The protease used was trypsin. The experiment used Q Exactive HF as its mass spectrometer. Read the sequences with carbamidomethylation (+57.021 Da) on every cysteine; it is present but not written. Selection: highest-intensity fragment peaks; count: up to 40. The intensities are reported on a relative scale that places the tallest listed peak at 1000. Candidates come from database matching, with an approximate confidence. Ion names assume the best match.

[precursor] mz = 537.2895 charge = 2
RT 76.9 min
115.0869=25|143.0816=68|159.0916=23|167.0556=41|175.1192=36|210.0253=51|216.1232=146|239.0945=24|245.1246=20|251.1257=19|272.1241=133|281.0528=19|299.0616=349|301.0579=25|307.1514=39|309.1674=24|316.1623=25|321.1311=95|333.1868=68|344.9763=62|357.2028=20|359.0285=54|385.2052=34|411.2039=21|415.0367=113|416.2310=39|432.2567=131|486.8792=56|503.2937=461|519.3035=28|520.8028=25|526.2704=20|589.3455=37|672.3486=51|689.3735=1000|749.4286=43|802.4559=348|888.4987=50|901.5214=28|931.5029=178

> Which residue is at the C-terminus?
It is arginine (R).

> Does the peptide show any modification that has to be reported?
The answer is no.

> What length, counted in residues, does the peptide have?
10 amino acid residues.

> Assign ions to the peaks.
175.1192: y1, 333.1868: y3, 432.2567: y4, 503.2937: y5, 689.3735: y6, 802.4559: y7, 931.5029: y8, 143.0816: b2, 272.1241: b3, 385.2052: b4, 245.1246: y2-17, 316.1623: y3-17, 672.3486: y6-17, 115.0869: a2, 159.0916: Imm-W

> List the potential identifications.
AAELWAVASR [99%]

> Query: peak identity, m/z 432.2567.
m/z: 432.2567 | Ion: y4 | Description: the last 4 residues (VASR), charge 1+

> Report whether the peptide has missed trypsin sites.
Zero missed sites.

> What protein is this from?
Uncharacterized protein (CHLRE_08g375350v5, A0A2K3DHN3), residues 442 to 451 (not unique: other genes encoding it, 1).

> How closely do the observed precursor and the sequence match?
The expected m/z is 537.2905, making the error -2.0 ppm.